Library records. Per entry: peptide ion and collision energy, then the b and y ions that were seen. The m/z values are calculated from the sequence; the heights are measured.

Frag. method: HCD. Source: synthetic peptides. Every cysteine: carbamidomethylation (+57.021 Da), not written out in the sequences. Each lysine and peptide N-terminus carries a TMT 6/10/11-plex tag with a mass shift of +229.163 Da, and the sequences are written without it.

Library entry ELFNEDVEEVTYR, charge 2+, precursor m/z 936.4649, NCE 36
175.119 (42.0)[y1] 338.182 (11.0)[y2] 359.213 (100.0)[b1] 439.230 (13.0)[y3] 472.297 (58.0)[b2]
538.298 (34.0)[y4] 619.365 (32.0)[b3] 667.341 (31.0)[y5] 733.408 (23.0)[b4] 796.384 (8.0)[y6]
862.451 (16.0)[b5] 895.452 (73.0)[y7] 977.478 (88.0)[b6] 1010.479 (19.0)[y8] 1076.546 (21.0)[b7]
1139.521 (15.0)[y9] 1205.589 (27.0)[b8] 1253.564 (25.0)[y10] 1334.631 (30.0)[b9] 1400.633 (35.0)[y11]
1433.700 (8.0)[b10] 1513.717 (35.0)[y12] 1534.747 (4.0)[b11] 1697.811 (7.0)[b12]

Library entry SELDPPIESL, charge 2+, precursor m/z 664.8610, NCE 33
132.102 (9.0)[y1] 219.134 (18.0)[y2] 348.177 (4.0)[y3] 446.245 (3.0)[b2] 558.313 (2.0)[y5]
559.329 (6.0)[b3] 655.366 (13.0)[y6] 674.356 (100.0)[b4] 770.393 (1.0)[y7] 771.409 (24.0)[b5]
868.461 (1.0)[b6] 981.545 (11.0)[b7] 1110.588 (6.0)[b8]

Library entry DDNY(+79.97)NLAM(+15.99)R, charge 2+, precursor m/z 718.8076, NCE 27
175.119 (67.0)[y1] 322.154 (23.0)[y2] 345.197 (74.0)[b1] 393.191 (18.0)[y3] 460.224 (100.0)[b2]
506.276 (8.0)[y4] 574.267 (8.0)[b3] 620.318 (6.0)[y5] 817.297 (8.0)[b4] 863.348 (5.0)[y6]
931.340 (15.0)[b5] 977.391 (37.0)[y7] 1044.424 (23.0)[b6] 1092.418 (25.0)[y8] 1115.461 (27.0)[b7]
1262.496 (16.0)[b8]

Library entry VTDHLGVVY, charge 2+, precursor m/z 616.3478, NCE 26
281.150 (5.0)[y2] 341.690 (11.0)[b4²⁺] 398.232 (10.0)[b5²⁺] 426.742 (66.0)[b6²⁺] 476.277 (100.0)[b7²⁺]
525.811 (54.0)[b8²⁺] 545.313 (5.0)[b3] 682.372 (12.0)[b4] 795.456 (5.0)[b5] 852.478 (3.0)[b6]
951.546 (4.0)[b7]

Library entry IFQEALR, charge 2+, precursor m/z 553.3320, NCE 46
175.119 (100.0)[y1] 288.203 (6.0)[y2] 343.254 (41.0)[b1] 359.240 (20.0)[y3] 488.283 (5.0)[y4]
490.323 (35.0)[b2] 616.341 (5.0)[y5] 618.381 (34.0)[b3] 747.424 (38.0)[b4] 763.410 (15.0)[y6]
818.461 (11.0)[b5]

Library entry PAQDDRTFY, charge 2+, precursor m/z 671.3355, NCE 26
182.081 (3.0)[y1] 329.150 (7.0)[y2] 398.260 (7.0)[b2] 456.740 (17.0)[b6²⁺] 507.264 (8.0)[b7²⁺]
526.319 (6.0)[b3] 580.799 (23.0)[b8²⁺] 586.298 (33.0)[y4] 641.346 (100.0)[b4] 701.325 (96.0)[y5]
756.373 (36.0)[b5] 816.352 (5.0)[y6] 944.411 (6.0)[y7] 1015.448 (6.0)[y8]

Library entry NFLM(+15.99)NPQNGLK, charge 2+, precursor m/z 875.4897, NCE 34
344.213 (68.2)[b1] 376.276 (81.8)[y1] 489.360 (13.6)[y2] 491.282 (68.2)[b2] 546.381 (45.5)[y3]
604.366 (72.7)[b3] 660.424 (36.4)[y4] 751.401 (22.7)[b4] 788.483 (9.1)[y5] 865.444 (27.3)[b5]
885.536 (100.0)[y6] 999.578 (31.8)[y7] 1146.614 (4.5)[y8]

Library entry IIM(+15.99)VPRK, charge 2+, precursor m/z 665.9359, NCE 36
343.254 (100.0)[b1] 364.753 (6.0)[y4²⁺] 376.276 (79.0)[y1] 456.338 (44.0)[b2] 532.377 (4.0)[y2]
603.374 (16.0)[b3] 629.430 (34.0)[y3] 702.442 (11.0)[b4] 728.498 (20.0)[y4] 875.533 (9.0)[y5]
955.596 (9.0)[b6] 988.617 (18.0)[y6]

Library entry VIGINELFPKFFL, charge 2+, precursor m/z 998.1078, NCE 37
329.239 (100.0)[b1] 442.323 (46.0)[b2] 499.344 (52.0)[b3] 612.428 (26.0)[b4] 726.471 (18.0)[b5]
783.497 (7.0)[y4] 785.492 (22.0)[b10²⁺] 855.514 (44.0)[b6] 859.026 (10.0)[b11²⁺] 880.549 (97.0)[y5]
932.560 (6.0)[b12²⁺] 968.598 (32.0)[b7] 1027.618 (21.0)[y6] 1115.666 (24.0)[b8] 1140.702 (6.0)[y7]
1269.745 (3.0)[y8] 1383.787 (5.0)[y9] 1553.893 (4.0)[y11]

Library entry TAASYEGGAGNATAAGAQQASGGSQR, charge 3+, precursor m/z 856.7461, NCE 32
175.119 (14.8)[y1] 303.178 (7.4)[y2] 331.218 (3.7)[b1] 390.210 (11.1)[y3] 402.255 (3.7)[b2]
447.231 (13.0)[y4] 473.292 (14.8)[b3] 504.252 (37.0)[y5] 559.271 (7.4)[y12²⁺] 560.324 (16.7)[b4]
591.284 (64.8)[y6] 594.789 (5.6)[y13²⁺] 645.313 (5.6)[y14²⁺] 662.322 (59.3)[y7] 723.387 (27.8)[b5]
790.380 (50.0)[y8] 852.430 (64.8)[b6] 909.452 (22.2)[b7] 918.439 (38.9)[y9] 966.473 (31.5)[b8]
989.476 (29.6)[y10] 1037.510 (40.7)[b9] 1046.497 (100.0)[y11] 1094.532 (18.5)[b10] 1117.534 (61.1)[y12]
1119.510 (5.6)[y25²⁺] 1188.572 (40.7)[y13] 1208.574 (16.7)[b11] 1279.612 (16.7)[b12] 1289.619 (29.6)[y14]
1360.656 (7.4)[y15] 1380.659 (7.4)[b13] 1451.696 (5.6)[b14] 1522.734 (5.6)[b15]

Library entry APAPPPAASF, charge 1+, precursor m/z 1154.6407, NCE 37
166.086 (2.0)[y1] 253.118 (3.0)[y2] 301.207 (51.0)[b1] 324.155 (1.0)[y3] 398.260 (25.0)[b2]
469.297 (63.0)[b3] 492.245 (20.0)[y5] 566.350 (7.0)[b4] 589.298 (100.0)[y6] 663.403 (1.0)[b5]
686.351 (60.0)[y7] 831.493 (3.0)[b7] 902.530 (2.0)[b8]

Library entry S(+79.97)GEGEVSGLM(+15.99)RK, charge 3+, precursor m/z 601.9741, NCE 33
266.692 (26.0)[y2²⁺] 340.210 (5.0)[y3²⁺] 376.276 (58.0)[y1] 397.169 (100.0)[b1] 425.263 (13.0)[y5²⁺]
454.190 (7.0)[b2] 468.779 (16.0)[y6²⁺] 518.313 (99.0)[y7²⁺] 582.834 (6.0)[y8²⁺] 583.233 (48.0)[b3]
611.345 (76.0)[y9²⁺] 640.254 (13.0)[b4] 675.866 (9.0)[y10²⁺] 704.377 (69.0)[y11²⁺] 769.297 (65.0)[b5]
868.365 (14.0)[b6] 1012.419 (10.0)[b8]